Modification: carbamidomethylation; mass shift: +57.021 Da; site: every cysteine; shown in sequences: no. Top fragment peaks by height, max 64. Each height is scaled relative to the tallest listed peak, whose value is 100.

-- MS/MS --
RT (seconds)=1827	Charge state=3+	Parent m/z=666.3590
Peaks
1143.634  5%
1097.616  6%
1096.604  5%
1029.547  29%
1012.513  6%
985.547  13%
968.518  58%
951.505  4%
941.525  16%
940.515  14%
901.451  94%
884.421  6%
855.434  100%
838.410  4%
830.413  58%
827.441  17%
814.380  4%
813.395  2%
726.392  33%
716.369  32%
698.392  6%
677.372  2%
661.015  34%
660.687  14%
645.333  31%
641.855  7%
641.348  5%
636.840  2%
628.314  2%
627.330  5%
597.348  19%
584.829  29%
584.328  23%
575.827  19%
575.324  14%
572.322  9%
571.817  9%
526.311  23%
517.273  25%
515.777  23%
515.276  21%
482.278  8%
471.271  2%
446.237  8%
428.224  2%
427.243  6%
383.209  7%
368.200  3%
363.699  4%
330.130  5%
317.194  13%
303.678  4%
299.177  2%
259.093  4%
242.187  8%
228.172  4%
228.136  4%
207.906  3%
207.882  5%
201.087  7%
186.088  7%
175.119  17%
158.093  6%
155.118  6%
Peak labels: 175.119 = y1, 317.194 = y3, 446.237 = y4, 517.273 = y5, 645.333 = y6, 716.369 = y7, 830.413 = y8, 901.451 = y9, 1029.547 = y10, 515.276 = y10++, 571.817 = y11++, 427.243 = b4, 526.311 = b5, 597.348 = b6, 299.177 = b6++, 726.392 = b7, 363.699 = b7++, 855.434 = b8, 428.224 = b8++, 968.518 = b9, 1096.604 = b10, 584.328 = b11++, 641.348 = b12++, 158.093 = y1-NH3, 884.421 = y9-NH3, 1012.513 = y10-NH3, 838.410 = b8-NH3, 575.324 = b11-H2O++, 698.392 = a7, 827.441 = a8, 660.687 = parent-NH3+++, 186.088 = int(AN), 201.087 = int(AE), 242.187 = int(IK), 259.093 = int(EE), 330.130 = int(AEE), 515.777 = y10++ iso1, 572.322 = y11++ iso1, 575.827 = b11-H2O++ iso1, 584.829 = b11++ iso1, 641.855 = b12++ iso1, 1097.616 = b10 iso1
Putative IDs:
#1 RAQAVAEEIKANAQAEAAR (99%)
PTMs: none | Chemical formula: C82H141N29O29 | Explained intensity: 85% | Stretches of unproven order: R1-A4

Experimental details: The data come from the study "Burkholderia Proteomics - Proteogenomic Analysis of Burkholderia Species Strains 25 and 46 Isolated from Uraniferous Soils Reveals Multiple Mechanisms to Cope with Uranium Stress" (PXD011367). Source organism: Burkholderia sp. H5.7(2011). Experimental condition: strain: SRS-46; genome: SAMN08567954; material: cells; treatment: untreated (no uranium); dose: 0 µM uranium; time: 1 day; medium: 4 M medium with 0.04% yeast extract. The sample was digested using trypsin. Mass spectrometer: Q Exactive.